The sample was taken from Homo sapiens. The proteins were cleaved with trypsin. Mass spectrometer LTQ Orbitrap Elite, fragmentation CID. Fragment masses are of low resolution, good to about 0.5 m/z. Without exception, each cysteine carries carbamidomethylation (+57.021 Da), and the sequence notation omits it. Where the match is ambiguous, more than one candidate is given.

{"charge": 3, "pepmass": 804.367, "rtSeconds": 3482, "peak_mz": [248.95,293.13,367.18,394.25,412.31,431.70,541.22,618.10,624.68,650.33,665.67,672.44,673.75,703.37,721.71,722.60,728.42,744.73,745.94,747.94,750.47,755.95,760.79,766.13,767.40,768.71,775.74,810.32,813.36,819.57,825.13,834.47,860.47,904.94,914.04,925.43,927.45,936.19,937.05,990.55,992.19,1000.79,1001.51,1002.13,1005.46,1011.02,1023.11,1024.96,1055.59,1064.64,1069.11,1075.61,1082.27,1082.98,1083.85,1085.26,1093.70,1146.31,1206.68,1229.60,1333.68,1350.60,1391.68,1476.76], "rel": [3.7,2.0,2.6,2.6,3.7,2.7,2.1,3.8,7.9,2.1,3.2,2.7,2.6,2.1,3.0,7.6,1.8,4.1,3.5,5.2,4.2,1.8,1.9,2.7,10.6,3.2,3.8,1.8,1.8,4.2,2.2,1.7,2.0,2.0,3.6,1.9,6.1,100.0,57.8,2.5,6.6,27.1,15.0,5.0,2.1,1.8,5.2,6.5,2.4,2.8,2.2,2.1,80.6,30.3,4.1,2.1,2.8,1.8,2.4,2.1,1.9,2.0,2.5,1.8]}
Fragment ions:
mz,ion
834.47,y7
936.19,y16 2+
1000.79,y17 2+ +E
1082.27,y18 2+ +Y
248.95,b2 +TF
412.31,b3 +Y
541.22,b4 +E
394.25,b3-H2O
Top hit: TFYEPGEEITYSCKPGYVS[+27.9949]R (0.25); or TFYEPGEEITYS[+27.9949]CKPGYVSR (0.10)
Localization is not certain.
Observed mass: 2410.079 Da